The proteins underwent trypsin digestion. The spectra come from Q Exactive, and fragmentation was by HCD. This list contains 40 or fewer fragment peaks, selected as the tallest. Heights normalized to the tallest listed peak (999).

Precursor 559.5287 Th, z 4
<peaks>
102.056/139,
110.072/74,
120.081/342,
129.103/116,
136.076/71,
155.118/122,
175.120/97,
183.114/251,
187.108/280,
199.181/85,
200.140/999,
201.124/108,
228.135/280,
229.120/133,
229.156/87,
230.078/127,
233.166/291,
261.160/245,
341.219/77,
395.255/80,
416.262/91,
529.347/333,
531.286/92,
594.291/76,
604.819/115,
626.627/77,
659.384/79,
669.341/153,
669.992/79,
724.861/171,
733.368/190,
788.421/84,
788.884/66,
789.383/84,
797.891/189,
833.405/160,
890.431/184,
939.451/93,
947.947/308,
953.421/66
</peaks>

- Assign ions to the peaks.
  102.056 (imm(E)); 136.076 (imm(Y)); 175.120 (y1); 200.140 (a2); 201.124 (int ID-CO); 228.135 (b2); 229.120 (int ID); 230.078 (int DN); 341.219 (b3); 531.286 (y4); 604.819 (y9++); 659.384 (y5); 669.341 (y10++); 669.992 (y16+++); 724.861 (y11-NH3++); 733.368 (y11++); 788.421 (y6); 788.884 (y12-H2O++); 789.383 (y12-NH3++); 797.891 (y12++); 833.405 (y13++); 890.431 (y14++); 947.947 (y15++)

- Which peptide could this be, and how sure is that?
  NLIDNAEQEYEKEKLNER (near certain)

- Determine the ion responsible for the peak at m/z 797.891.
  m/z: 797.891 | Ion: y12++ | Description: the last 12 residues (EQEYEKEKLNER), charge 2+